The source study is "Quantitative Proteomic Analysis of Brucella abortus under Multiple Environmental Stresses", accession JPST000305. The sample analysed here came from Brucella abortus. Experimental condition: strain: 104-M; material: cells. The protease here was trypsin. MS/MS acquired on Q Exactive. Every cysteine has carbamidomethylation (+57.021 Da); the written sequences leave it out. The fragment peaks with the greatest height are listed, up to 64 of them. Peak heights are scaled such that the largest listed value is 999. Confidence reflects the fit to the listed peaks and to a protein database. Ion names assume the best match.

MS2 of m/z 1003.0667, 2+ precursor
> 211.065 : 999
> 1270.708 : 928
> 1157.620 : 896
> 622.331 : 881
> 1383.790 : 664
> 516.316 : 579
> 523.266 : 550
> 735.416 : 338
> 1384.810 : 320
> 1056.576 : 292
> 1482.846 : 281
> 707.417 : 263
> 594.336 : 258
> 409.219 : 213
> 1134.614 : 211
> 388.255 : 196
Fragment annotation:
ion	m/z
y4	388.255
b4	409.219
y6	516.316
b5	523.266
a6	594.336
b6	622.331
a7	707.417
b7	735.416
y12	1056.576
b12	1134.614
y13	1157.620
y14	1270.708
y15	1383.790
y16	1482.846
ID: LTGHNVIITGGAQNIGAGIAK
ID confidence: probable
Modified residues: none
Molecular formula: C87H149N27O27
Share of listed intensity explained: 83%
Bonds covered: 9 of 20
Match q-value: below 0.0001
Protein: Hypothetical 7-alpha-hydroxysteroid dehydrogenase (BruAb1_1605, Q57BQ6)
Location: 11-31
Protein's organism: Brucella abortus
Observed mass: 2004.119 Da
Residues whose order the peaks leave open: L1-H4, G10-A12, Q13-I15, G16-A17, G18-K21